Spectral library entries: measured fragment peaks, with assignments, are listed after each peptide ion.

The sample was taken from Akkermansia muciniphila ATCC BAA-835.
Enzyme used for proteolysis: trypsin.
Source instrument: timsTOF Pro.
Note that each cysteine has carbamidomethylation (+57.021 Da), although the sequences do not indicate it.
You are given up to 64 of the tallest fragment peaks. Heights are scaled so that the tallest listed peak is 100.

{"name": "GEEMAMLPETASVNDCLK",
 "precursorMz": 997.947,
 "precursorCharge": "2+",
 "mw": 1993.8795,
 "peakList": [[316.111, 6.3, "b3+"], [332.127, 1.6, "internal EMA"], [428.206, 5.4], [431.199, 1.8], [442.190, 4.6], [447.152, 5.4, "b4+"], [449.154, 3.2], [473.167, 1.7], [482.183, 1.7], [485.167, 1.7], [490.194, 4.1, "a5+"], [501.264, 2.0], [515.213, 2.1], [517.194, 1.8], [518.189, 27.2, "b5+"], [518.263, 1.9], [535.197, 2.2], [540.246, 1.9], [548.257, 2.0], [559.241, 3.2], [573.216, 1.6], [573.238, 3.0], [575.274, 3.0], [578.193, 1.7], [592.207, 1.6], [617.251, 1.6], [621.233, 3.8, "a6+"], [631.273, 10.9], [633.271, 7.0], [649.227, 32.0, "b6+"], [649.295, 6.0, "y5+"], [651.251, 2.8], [660.270, 1.9], [674.346, 1.6], [686.315, 2.5], [689.810, 1.8], [719.287, 2.6], [731.314, 1.6], [734.282, 2.4], [734.318, 14.2, "a7+"], [744.306, 14.1, "b7-H2O+"], [748.356, 4.9, "y6+"], [760.612, 1.8], [762.311, 76.3, "b7+"], [775.369, 1.6], [784.878, 1.7], [835.393, 9.2, "y7+"], [859.365, 2.9, "b8+"], [883.423, 2.1], [894.938, 1.7], [906.428, 6.1, "y8+"], [988.467, 3.2], [989.410, 1.6], [989.888, 1.9], [990.859, 1.7], [1001.001, 1.8], [1007.479, 2.6, "y9+"], [1233.573, 21.9], [1233.579, 5.4, "y11+"], [1978.885, 5.1], [1993.046, 4.2], [1994.886, 100.0, "precursor+"], [1994.979, 9.4], [1996.964, 16.1]]}
Confidence: confident, 99%

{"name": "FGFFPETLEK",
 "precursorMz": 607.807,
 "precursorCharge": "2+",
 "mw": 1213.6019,
 "peakList": [[259.153, 1.1], [261.146, 1.5], [267.146, 3.1], [278.165, 1.0], [295.143, 3.2, "internal FF"], [307.143, 2.4], [328.148, 1.3, "internal PET"], [352.166, 21.3, "b3+"], [358.695, 7.3, "y6++"], [389.236, 1.4, "y3+"], [397.207, 1.1], [413.241, 1.1], [423.222, 2.8, "y7-H2O++"], [441.232, 2.1, "internal PETL"], [471.237, 11.0, "a4+"], [472.216, 1.3], [490.288, 8.1, "y4+"], [499.232, 2.3, "b4+"], [542.279, 2.1], [553.267, 1.1], [560.304, 1.1], [570.273, 9.7, "internal PETLE"], [572.289, 1.1], [587.289, 1.8], [598.803, 1.8, "precursor-H2O++"], [602.331, 1.2], [619.325, 7.5, "y5+"], [698.373, 2.2, "y6-H2O+"], [716.379, 100.0, "y6+"], [845.440, 3.0, "y7-H2O+"], [863.448, 36.3, "y7+"], [1010.521, 9.9, "y8+"], [1067.541, 8.4, "y9+"], [1068.501, 1.9, "b9+"]]}
Confidence: confident, 99%

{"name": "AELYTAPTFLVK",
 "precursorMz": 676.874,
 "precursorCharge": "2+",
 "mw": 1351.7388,
 "peakList": [[201.087, 9.9, "b2+"], [237.122, 3.0], [249.161, 8.7], [264.138, 2.6], [277.151, 7.1], [296.156, 3.3, "b3-H2O+"], [314.170, 34.2, "b3+"], [318.146, 3.2], [328.165, 3.9, "internal PTF-H2O"], [346.176, 3.4, "internal PTF"], [349.193, 2.3], [357.176, 4.4], [359.259, 4.5, "y3+"], [360.190, 7.0], [377.221, 2.4], [384.671, 2.9], [407.195, 5.5], [415.221, 2.2], [431.232, 3.5], [432.216, 3.1], [434.195, 3.1], [449.237, 14.6, "a4+"], [450.227, 2.3], [459.258, 13.4, "internal PTFL"], [472.222, 2.8], [477.236, 11.2, "b4+"], [506.337, 7.8, "y4+"], [507.245, 2.3, "internal ELYT"], [511.790, 3.8], [515.244, 2.4], [520.292, 3.3, "y9++"], [530.331, 2.5], [550.282, 4.1, "a5+"], [558.329, 4.9, "internal PTFLV"], [560.268, 9.2, "b5-H2O+"], [567.833, 6.9, "y10-H2O++"], [568.313, 3.9, "y10-NH3++"], [578.270, 4.9], [578.287, 3.2, "b5+"], [621.320, 2.4, "a6+"], [629.362, 4.8], [631.307, 3.3, "b6-H2O+"], [631.347, 2.3], [632.301, 3.9], [633.358, 2.4], [649.311, 3.2, "b6+"], [667.871, 12.8, "precursor-H2O++"], [668.372, 13.4, "precursor-NH3++"], [702.415, 2.7], [704.432, 77.3, "y6+"], [712.389, 5.7], [730.401, 2.2], [775.448, 7.2], [775.471, 58.1, "y7+"], [794.403, 3.3], [858.503, 4.3, "y8-H2O+"], [860.512, 2.6], [876.516, 100.0, "y8+"], [878.497, 3.3], [1039.582, 19.8, "y9+"], [1134.656, 15.6, "y10-H2O+"], [1151.659, 11.4], [1152.662, 21.4, "y10+"], [1352.742, 6.8, "precursor+"]]}
Confidence: confident, 99%